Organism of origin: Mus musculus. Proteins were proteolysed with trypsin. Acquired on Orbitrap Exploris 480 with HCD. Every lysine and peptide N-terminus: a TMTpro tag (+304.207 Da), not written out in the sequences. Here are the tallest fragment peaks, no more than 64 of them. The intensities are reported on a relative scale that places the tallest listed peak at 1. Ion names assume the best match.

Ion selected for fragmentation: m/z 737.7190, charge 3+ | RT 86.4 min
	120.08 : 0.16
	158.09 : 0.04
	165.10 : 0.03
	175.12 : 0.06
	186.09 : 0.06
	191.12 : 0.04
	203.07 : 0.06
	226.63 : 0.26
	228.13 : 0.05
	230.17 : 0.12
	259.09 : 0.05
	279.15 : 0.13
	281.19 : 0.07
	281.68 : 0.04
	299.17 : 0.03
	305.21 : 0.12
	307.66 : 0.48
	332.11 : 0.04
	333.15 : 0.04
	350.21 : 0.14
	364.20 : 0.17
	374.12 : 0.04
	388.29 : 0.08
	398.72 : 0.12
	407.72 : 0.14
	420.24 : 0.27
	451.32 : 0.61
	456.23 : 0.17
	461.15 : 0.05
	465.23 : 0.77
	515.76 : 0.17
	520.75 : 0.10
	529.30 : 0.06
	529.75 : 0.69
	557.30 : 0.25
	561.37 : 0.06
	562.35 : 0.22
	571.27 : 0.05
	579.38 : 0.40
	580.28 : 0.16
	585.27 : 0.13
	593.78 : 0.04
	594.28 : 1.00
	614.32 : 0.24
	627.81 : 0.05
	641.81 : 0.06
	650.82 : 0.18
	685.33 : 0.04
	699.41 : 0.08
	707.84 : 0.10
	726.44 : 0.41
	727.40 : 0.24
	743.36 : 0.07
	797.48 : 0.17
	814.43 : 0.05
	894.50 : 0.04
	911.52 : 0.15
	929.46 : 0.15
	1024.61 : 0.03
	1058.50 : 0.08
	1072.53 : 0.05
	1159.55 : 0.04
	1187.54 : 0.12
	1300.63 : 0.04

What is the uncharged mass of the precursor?
Evaluating 3 × (m/z − 1.00728) gives 2210.135 Da.

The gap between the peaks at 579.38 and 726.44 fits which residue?
The gap equals 147.06 and corresponds to phenylalanine (F), which has a residue mass of 147.07.

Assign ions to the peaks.
y1 +K	451.32
y2 +Q	579.38
y3 +F	726.44
y4 +A	797.48
y5 +N	911.52
y6 +L	1024.61
b1 +D	420.24
b2 +H	557.30
b2 2+	279.15
b3 +G	614.32
b3 2+	307.66
b4 +L	727.40
b4 2+	364.20
b5 +S	814.43
b5 2+	407.72
b6 +D	929.46
b6 2+	465.23
b7 +E	1058.50
b7 2+	529.75
b8 +E	1187.54
b8 2+	594.28
b9 +L	1300.63
b9 2+	650.82
b10 2+ +N	707.84
b11 2+ +A	743.36
y2-H2O	561.37
y2-NH3	562.35
y2-NH3 2+	281.68
y5-NH3	894.50
b5-H2O 2+	398.72
b6-H2O 2+	456.23
b7-H2O 2+	520.75
b8-H2O 2+	585.27
b9-H2O 2+	641.81
a2	529.30
a4	699.41
a8	1159.55
int. NA-CO	158.09
int. NA	186.09
int. SD	203.07
int. LN	228.13
int. EE	259.09
int. LNA	299.17
int. SDE	332.11
int. NAF	333.15
int. DEE	374.12
int. SDEE	461.15
immonium F	120.08
tag ion	305.21

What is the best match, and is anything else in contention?
DHGLSDEELNAFQK
ID confidence: 0.99

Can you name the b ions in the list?
b1, b2, b3, b4, b5, b6, b7, b8, b9, b10 and b11.

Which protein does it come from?
Mitochondrial Rho GTPase 2 (Rhot2, Q8JZN7), residues 201 to 214.